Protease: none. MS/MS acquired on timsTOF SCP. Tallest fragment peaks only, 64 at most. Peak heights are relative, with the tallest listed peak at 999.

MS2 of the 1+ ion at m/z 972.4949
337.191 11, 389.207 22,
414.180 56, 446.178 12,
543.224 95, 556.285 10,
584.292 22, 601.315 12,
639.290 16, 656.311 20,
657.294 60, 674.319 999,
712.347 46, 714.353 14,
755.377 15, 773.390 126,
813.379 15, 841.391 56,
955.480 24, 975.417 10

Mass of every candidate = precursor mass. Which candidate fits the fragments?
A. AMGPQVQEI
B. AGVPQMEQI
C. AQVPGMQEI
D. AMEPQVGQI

Best fit: C
How many b and y ions does each candidate match? 4 for A, 3 for B, 6 for C and 2 for D.

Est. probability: 99%
Peak assignments: y6 (674.319), y7 (773.390), int(PGMQE) (543.224), y6-NH3 (657.294), int(PGMQ) (414.180), b8 (841.391), b7 (712.347), y3 (389.207), b6 (584.292), y6-H2O (656.311), y7-H2O (755.377), int(GMQE) (446.178)